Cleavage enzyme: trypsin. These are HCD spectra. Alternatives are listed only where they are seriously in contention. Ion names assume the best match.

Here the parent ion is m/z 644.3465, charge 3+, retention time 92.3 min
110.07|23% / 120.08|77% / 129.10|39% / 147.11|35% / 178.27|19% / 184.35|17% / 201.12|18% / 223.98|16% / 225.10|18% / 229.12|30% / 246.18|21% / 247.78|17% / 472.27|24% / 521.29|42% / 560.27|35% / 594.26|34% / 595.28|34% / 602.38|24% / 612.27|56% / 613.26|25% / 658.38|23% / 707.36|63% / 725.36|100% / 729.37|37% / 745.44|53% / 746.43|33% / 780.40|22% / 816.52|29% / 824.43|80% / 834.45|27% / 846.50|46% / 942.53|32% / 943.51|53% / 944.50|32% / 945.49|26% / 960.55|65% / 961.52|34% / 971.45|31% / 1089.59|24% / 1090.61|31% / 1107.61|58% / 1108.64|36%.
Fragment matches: {"147.11": "y1", "246.18": "y2", "745.44": "y7", "846.50": "y8", "960.55": "y9", "1107.61": "y10", "225.10": "b2", "612.27": "b6", "725.36": "b7", "824.43": "b8", "129.10": "y1-H2O", "942.53": "y9-H2O", "943.51": "y9-NH3", "1089.59": "y10-H2O", "594.26": "b6-H2O", "707.36": "b7-H2O", "201.12": "int SL", "229.12": "int DI", "110.07": "H immonium", "120.08": "F immonium"}
Suggested sequence: SHATQSLVFNTSDILAVK (very strong, 99%)
Mods: none | Molecular formula: C85H139N23O28 | Calculated mass: 1930.0160 Da | Precursor mass error: +0.9 ppm | Cleavages seen: 9 of 17 | Order not shown by the fragments: S1-H2, A3-S6, S12-A16